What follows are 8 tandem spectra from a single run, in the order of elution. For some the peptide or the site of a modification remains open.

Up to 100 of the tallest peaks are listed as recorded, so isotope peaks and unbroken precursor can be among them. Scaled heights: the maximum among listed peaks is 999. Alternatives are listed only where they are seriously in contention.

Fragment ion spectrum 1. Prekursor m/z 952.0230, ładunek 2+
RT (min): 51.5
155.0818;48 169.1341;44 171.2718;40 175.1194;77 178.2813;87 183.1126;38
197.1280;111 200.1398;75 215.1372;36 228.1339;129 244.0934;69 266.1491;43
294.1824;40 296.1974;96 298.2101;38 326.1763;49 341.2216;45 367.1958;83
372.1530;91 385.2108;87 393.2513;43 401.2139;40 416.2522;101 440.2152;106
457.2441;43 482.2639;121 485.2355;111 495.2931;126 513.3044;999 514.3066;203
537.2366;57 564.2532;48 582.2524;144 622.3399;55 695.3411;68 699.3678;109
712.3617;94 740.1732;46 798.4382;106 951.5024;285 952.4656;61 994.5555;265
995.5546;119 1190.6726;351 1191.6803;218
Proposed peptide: AGENLNLPVPVVGEPPATK picked at isotope +1
P(correct): 0.90
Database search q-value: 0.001
Ion assignments:
y5	513.3044
y12	1190.6726
y10	994.5555
y12 13C	1191.6803
y5 13C	514.3066
b6-NH3	582.2524
internal NL	228.1339
y5-H2O	495.2931
internal PVVGE	482.2639
y10 13C	995.5546
internal PV	197.1280
b5	485.2355
y7	699.3678
y8	798.4382
y4	416.2522
internal VPV	296.1974
b7	712.3617
b4	372.1530
internal VVGE	385.2108
internal PPAT	367.1958
internal NL-CO	200.1398
internal EN	244.0934
b7-NH3	695.3411
internal LNL	341.2216
internal PV-CO	169.1341
internal PVPV	393.2513
a5	457.2441
internal PPA	266.1491
internal PVP	294.1824

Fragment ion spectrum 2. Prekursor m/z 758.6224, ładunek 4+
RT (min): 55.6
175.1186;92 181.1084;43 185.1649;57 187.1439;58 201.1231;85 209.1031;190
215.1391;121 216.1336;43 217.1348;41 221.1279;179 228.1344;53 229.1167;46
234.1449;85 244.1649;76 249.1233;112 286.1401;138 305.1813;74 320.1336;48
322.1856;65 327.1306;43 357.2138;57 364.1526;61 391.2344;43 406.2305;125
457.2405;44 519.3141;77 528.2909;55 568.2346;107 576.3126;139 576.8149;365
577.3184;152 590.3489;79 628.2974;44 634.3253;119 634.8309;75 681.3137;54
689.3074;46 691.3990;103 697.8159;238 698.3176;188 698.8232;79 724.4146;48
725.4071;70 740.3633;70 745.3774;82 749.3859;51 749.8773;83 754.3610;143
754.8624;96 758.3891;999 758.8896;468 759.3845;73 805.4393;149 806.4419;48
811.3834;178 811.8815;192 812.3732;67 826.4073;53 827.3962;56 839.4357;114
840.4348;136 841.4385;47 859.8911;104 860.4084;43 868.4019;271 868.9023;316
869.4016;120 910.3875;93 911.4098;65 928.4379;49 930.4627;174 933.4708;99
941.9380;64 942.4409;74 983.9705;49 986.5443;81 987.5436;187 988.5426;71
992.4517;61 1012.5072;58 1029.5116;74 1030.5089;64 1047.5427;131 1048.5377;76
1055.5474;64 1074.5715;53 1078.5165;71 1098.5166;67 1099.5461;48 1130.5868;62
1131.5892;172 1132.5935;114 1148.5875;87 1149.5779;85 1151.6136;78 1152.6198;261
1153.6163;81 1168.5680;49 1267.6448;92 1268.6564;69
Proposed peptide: HAETELNDAREQINNFTNQNTALTASK picked at isotope +1
P(correct): 0.99
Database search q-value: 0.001
Ion assignments:
b15++ 13C	868.9023
b15++	868.4019
b12++	697.8159
b14++ 13C	811.8815
b2	209.1031
b12++ 13C	698.3176
b14++	811.3834
y11-H2O 13C	1131.5892
y8	805.4393
b13++	754.3610
y10	1047.5427
y4	406.2305
b15++ 13C2	869.4016
y11-H2O 13C2	1132.5935
b5	568.2346
b15-NH3++	859.8911
y7	691.3990
b13++ 13C	754.8624
b8	910.3875
y11	1148.5875
y2	234.1449
y6	590.3489
b12++ 13C2	698.8232
y5	519.3141
y10 13C	1048.5377
b16++ 13C	942.4409
y3	305.1813
b16++	941.9380
y11-H2O	1130.5868
b17++	992.4517
internal ALTA	357.2138
b6	681.3137
b3-H2O	320.1336
y8 13C	806.4419
b12-NH3++	689.3074
b16+++	628.2974
a2	181.1084
y2-H2O	216.1336

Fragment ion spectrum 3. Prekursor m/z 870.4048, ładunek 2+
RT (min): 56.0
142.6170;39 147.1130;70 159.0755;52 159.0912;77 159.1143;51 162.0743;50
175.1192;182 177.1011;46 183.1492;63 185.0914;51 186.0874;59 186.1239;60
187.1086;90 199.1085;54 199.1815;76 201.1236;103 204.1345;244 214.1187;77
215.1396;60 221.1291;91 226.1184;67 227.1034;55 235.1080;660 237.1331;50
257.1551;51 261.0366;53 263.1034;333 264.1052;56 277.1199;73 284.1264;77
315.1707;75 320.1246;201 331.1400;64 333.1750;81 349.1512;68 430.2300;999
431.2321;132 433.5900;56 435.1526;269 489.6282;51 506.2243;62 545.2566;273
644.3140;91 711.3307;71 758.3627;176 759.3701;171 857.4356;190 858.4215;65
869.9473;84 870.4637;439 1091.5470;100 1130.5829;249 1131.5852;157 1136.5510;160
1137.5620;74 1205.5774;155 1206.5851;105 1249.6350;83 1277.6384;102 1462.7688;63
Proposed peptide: DFGDVNSFVNVDPEGK picked at isotope +1
P(correct): 0.99
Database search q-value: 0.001
Ion assignments:
y4	430.2300
a2	235.1080
b2	263.1034
y5	545.2566
b4	435.1526
y2	204.1345
b3	320.1246
y8	857.4356
y7	758.3627
y7 13C	759.3701
y11	1205.5774
y4 13C	431.2321
y11 13C	1206.5851
y10	1091.5470
y2-NH3	187.1086
y3	333.1750
internal VN	214.1187
internal PEG	284.1264
y3-H2O	315.1707
y1	147.1130
internal NSF	349.1512
internal NSF-H2O	331.1400
y2-H2O	186.1239
b2 13C	264.1052
internal PE	227.1034
internal PE-CO	199.1085

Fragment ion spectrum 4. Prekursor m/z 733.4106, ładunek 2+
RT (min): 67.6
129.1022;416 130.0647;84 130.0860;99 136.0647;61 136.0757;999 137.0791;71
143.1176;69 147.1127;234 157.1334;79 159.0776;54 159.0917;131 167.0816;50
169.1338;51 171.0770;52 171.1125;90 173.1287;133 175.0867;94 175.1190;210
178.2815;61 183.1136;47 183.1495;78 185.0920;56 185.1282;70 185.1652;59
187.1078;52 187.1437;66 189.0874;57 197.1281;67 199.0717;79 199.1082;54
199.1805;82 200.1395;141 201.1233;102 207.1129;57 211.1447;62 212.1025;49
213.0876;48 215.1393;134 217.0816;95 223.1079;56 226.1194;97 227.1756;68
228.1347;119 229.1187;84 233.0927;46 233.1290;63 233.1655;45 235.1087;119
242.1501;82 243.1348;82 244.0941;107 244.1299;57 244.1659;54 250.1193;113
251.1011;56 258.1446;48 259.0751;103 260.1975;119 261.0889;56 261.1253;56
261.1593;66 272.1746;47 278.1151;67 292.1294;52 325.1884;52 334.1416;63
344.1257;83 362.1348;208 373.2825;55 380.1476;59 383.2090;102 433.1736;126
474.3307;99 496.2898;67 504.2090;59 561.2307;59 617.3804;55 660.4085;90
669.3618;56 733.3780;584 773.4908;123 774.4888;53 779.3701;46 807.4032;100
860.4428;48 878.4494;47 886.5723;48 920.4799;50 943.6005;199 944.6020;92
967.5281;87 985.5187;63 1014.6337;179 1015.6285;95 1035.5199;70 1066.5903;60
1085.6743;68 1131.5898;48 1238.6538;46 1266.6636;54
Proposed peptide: ESYAAGILWTIIK picked at isotope +1
P(correct): 0.99
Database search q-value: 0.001
Ion assignments:
imm Y	136.0757
y1-H2O	129.1022
y1	147.1127
b3-H2O	362.1348
y8	943.6005
y9	1014.6337
imm W	159.0917
b4-H2O	433.1736
y6	773.4908
y2	260.1975
y1-NH3	130.0860
y4	474.3307
b2	217.0816
y9 13C	1015.6285
y8 13C	944.6020
y5	660.4085
internal AGI	242.1501
b2-H2O	199.0717
imm Y 13C	137.0791
y10	1085.6743
b5-H2O	504.2090
b3	380.1476
b6-H2O	561.2307
a2	189.0874
y3	373.2825
y6 13C	774.4888
y7	886.5723

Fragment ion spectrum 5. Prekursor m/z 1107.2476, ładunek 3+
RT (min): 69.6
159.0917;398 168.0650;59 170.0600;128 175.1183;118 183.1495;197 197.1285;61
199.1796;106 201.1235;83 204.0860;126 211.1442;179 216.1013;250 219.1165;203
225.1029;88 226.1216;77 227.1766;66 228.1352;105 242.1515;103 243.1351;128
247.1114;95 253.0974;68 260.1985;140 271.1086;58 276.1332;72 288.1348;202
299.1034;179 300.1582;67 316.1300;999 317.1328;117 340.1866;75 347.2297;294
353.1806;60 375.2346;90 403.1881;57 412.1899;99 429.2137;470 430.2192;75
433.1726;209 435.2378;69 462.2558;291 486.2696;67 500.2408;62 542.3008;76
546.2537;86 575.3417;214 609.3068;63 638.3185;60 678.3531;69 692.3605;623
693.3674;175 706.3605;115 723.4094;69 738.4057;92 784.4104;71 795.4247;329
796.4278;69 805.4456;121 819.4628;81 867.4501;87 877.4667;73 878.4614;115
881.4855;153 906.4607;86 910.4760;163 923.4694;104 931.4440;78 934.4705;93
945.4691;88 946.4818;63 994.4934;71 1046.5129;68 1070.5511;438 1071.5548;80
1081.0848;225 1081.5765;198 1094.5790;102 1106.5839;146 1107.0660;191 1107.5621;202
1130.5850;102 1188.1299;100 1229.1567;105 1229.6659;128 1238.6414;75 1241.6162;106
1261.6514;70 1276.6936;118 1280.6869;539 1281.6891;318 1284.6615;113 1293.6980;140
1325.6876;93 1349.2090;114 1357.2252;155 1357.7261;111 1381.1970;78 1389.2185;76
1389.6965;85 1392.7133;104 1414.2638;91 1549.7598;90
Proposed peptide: WELLQQM[Oxidation]N[Deamidated]VGTRPINLEPIFQGYIDSLK
P(correct): 0.85
Alternative assignments: WELLQQM[Oxidation]NVGTRPINLEPIFQGYIDSLK picked at isotope +1 [0.10]
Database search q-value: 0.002
Ion assignments for the first candidate:
b2	316.1300
y11	1280.6869
b3	429.2137
y9	1070.5511
imm W	159.0917
y7	795.4247
y11 13C	1281.6891
y3	347.2297
y4	462.2558
y19++	1081.0848
y5	575.3417
a2	288.1348
internal PI-CO	183.1495
internal PI	211.1442
y2	260.1985
internal EL	243.1351
b2 13C	317.1328
internal PIFQGY	706.3605
internal LL-CO	199.1796
internal IN	228.1352
y8	923.4694
y12-NH3	1392.7133
internal LQ	242.1515
y21++	1188.1299
y23++	1325.6876
y6	738.4057
y8-NH3	906.4607
y24++	1389.6965
internal SL	201.1235
y9 13C	1071.5548
y24-NH3++	1381.1970
b4	542.3008
b3 13C	430.2192
internal LEP	340.1866
internal FQ	276.1332
y22++	1261.6514
y7 13C	796.4278
internal PIFQ	486.2696
internal LL	227.1766

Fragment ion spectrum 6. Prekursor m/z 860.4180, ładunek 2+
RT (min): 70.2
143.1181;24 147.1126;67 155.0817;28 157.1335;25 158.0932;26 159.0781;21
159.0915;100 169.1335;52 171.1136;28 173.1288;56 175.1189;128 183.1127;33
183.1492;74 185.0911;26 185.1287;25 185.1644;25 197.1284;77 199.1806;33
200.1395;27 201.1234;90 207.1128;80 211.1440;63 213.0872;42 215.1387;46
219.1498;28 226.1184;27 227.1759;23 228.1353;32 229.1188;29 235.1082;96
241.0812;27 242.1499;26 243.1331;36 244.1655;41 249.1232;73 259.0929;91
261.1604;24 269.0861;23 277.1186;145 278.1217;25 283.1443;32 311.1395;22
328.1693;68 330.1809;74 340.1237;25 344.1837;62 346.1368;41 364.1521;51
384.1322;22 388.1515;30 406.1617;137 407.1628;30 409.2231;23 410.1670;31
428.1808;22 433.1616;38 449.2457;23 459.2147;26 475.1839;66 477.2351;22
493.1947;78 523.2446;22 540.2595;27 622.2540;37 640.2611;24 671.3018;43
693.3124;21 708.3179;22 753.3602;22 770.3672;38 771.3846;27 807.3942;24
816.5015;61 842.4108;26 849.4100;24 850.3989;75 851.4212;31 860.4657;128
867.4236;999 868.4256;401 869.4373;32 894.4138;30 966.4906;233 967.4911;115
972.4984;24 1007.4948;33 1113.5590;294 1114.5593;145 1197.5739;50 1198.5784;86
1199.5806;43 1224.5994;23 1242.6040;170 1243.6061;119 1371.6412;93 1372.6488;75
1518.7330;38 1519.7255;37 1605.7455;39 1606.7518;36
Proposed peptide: ISFEEFVPVMMSFR picked at isotope +1
P(correct): 0.99
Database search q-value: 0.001
Ion assignments:
y7	867.4236
y7 13C	868.4256
y9	1113.5590
y8	966.4906
y10	1242.6040
internal FE	277.1186
y9 13C	1114.5593
internal FEE	406.1617
y1	175.1189
y10 13C	1243.6061
y8 13C	967.4911
internal SF	235.1082
y11	1371.6412
internal EE	259.0929
b2	201.1234
internal SF-CO	207.1128
internal SFEE	493.1947
internal VP	197.1284
y7-NH3	850.3989
y11 13C	1372.6488
b3-H2O	330.1809
internal FE-CO	249.1232
internal PVM	328.1693
a2	173.1288
internal VP-CO	169.1335
internal SFE	364.1521
y5	671.3018
y13	1605.7455
y6	770.3672
y13 13C	1606.7518
b2-H2O	183.1127
internal FEE 13C	407.1628
internal FEE-H2O	388.1515
y4	540.2595
internal EE-H2O	241.0812
y1-NH3	158.0932
internal FE 13C	278.1217
y7-H2O	849.4100
y10-H2O	1224.5994
y3	409.2231
b4	477.2351
internal PVMMSF	693.3124

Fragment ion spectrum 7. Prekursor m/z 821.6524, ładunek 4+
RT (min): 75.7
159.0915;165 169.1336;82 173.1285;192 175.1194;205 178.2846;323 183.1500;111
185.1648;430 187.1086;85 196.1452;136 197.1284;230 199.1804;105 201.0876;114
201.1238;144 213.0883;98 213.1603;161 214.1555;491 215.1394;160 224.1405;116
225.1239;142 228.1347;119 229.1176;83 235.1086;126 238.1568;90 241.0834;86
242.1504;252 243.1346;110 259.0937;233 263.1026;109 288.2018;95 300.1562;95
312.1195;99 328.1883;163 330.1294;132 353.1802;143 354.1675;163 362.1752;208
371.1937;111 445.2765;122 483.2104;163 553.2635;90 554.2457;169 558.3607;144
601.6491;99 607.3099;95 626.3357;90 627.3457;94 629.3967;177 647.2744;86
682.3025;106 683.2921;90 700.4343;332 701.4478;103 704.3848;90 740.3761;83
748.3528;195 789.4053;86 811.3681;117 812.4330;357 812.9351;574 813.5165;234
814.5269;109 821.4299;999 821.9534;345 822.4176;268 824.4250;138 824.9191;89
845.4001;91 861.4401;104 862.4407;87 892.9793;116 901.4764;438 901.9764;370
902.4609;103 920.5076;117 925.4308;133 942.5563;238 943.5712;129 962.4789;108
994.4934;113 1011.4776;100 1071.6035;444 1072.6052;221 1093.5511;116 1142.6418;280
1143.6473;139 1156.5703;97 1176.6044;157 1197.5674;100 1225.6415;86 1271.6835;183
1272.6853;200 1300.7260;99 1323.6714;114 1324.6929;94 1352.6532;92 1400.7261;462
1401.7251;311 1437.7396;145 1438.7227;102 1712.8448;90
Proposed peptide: MVSDSELDSM[Oxidation]LADAPGPINFTTLLHMFASR picked at isotope +1
P(correct): 0.55
Alternative assignments: M[Oxidation]VSDSELDSMLADAPGPINFTTLLHMFASR picked at isotope +1 [0.35]
Ion assignments for the first candidate:
y16++	901.4764
y16++ 13C	901.9764
y1	175.1194
y6	748.3528
y10	1176.6044
y12	1437.7396
y14++	824.4250
y11	1323.6714
y18++	994.4934
y7	861.4401
y14++ 13C	824.9191
y7 13C	862.4407

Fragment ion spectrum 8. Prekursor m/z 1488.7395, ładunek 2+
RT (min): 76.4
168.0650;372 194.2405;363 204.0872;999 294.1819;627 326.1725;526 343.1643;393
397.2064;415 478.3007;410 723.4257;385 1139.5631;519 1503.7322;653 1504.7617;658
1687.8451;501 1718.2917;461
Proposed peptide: LDNYDAPDIASIAIGSELYEEAFAIFK picked at isotope +1
P(correct): 0.60
Ion assignments:
y13	1503.7322
y2	294.1819
internal PDI	326.1725
y15	1687.8451
internal APDI	397.2064
y4	478.3007
b3	343.1643

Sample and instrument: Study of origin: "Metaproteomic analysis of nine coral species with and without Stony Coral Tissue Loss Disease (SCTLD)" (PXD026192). Coral skeleton with tissue was lysed in 5% SDS by brushing and tip sonication, then reduced (DTT), alkylated (CAA) and trypsin-digested on micro S-traps; label-free bottom-up LC-MS/MS on an Orbitrap Fusion Lumos. Sample conditions: organism: Pseudodiploria strigosa; material: coral nubbin (tissue with skeleton). Protease for the digest: trypsin. MS instrument: Orbitrap Fusion Lumos.